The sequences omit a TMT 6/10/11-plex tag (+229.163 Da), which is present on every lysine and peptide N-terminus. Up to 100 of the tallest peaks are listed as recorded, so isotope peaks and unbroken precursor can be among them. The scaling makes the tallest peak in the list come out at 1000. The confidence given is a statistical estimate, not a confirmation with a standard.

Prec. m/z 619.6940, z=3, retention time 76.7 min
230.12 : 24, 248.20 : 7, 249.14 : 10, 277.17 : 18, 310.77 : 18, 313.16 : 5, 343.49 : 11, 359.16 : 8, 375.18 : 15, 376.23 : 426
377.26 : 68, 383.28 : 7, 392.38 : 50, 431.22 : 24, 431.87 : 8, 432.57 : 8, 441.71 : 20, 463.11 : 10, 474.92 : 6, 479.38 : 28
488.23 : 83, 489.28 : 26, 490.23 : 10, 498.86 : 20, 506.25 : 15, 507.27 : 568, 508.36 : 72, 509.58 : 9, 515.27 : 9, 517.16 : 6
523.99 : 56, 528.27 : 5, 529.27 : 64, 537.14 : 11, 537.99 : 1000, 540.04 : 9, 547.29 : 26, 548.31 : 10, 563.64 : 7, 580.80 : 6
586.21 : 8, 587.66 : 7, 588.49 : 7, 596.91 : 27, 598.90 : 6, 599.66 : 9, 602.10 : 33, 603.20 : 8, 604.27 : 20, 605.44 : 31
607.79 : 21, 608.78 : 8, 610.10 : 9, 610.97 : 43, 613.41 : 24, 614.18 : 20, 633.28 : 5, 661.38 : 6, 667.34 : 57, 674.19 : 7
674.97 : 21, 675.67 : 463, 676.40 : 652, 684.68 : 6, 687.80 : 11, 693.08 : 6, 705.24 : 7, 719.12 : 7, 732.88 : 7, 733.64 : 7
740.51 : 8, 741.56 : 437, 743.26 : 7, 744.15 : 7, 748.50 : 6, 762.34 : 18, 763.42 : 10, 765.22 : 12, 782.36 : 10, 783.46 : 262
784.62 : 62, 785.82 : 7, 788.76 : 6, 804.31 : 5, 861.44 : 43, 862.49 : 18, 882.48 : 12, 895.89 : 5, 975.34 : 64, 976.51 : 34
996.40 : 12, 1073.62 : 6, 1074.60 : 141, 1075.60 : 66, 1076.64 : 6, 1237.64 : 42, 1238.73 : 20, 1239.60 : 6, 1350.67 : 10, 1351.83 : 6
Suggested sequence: LGFGTGVNVYLMK (high)
Modified residues: only the fixed ones; Monoisotopic mass: 1856.0636 Da; Precursor mass error: -1.8 ppm; Bond coverage: 7 of 12; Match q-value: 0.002; Source protein: Lymphokine-activated killer T-cell-originated protein kinase (PBK, Q96KB5); Location: 38-50; Species: Homo sapiens; Precursor neutral mass: 1856.060 Da
Fragment ions:
ion	m/z
y(1)	376.23
y(1) 13C	377.26
y(4)^2	392.38
b(7)^2	431.22
b(8)-H2O^2	479.38
b(8)^2	488.23
y(2)	507.27
y(2) 13C	508.36
b(9)^2	537.99
b(3)	547.29
b(3) 13C	548.31
b(11)^2	675.67
b(12)^2	741.56
y(4)	783.46
y(4) 13C	784.62
b(7)	861.44
b(7) 13C	862.49
b(9)	1074.60
b(9) 13C	1075.60
b(10)	1237.64
b(10) 13C	1238.73

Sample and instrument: Source species: Homo sapiens. Sample conditions: material: nuclear lysate; extract: streptavidin enrichment of biotin-tagged chromatin proteins. For digestion, trypsin was used. Mass spectrometer: LTQ Orbitrap. Fragmentation method: CID. Expect fragment mass errors of up to 0.5 m/z.